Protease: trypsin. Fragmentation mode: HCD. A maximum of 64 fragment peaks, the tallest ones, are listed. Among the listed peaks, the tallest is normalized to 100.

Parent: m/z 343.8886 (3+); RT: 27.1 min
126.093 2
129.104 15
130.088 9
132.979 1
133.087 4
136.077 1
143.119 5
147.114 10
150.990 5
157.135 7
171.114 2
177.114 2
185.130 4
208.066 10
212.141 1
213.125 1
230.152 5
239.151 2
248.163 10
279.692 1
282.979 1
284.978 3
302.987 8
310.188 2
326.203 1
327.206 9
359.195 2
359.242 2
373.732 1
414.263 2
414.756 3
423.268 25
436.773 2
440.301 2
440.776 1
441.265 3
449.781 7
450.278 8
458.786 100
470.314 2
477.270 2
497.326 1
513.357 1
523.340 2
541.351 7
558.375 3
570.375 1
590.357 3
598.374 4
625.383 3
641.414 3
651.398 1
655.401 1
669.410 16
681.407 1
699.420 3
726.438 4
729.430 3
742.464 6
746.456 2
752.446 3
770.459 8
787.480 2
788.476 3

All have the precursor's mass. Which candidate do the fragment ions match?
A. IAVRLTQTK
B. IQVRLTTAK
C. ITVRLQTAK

IAVRLTQTK, option A.

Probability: 0.99
Peaks accounted for:
ion	m/z
y8 2+	458.786
y7 2+	423.268
y1-H2O	129.104
y2	248.163
y1	147.114
y1-NH3	130.088
y8-NH3 2+	450.278
a2	157.135
y8-H2O 2+	449.781
int AV-CO	143.119
y2-H2O	230.152
b2	185.130
y6-NH3	729.430
y5	590.357
y7-NH3 2+	414.756
y7-H2O 2+	414.263
int AV	171.114
y6	746.456
b4	440.301
y4	477.270
int VRLT	470.314
y3-NH3	359.195
b4-NH3 2+	212.141
y6 2+	373.732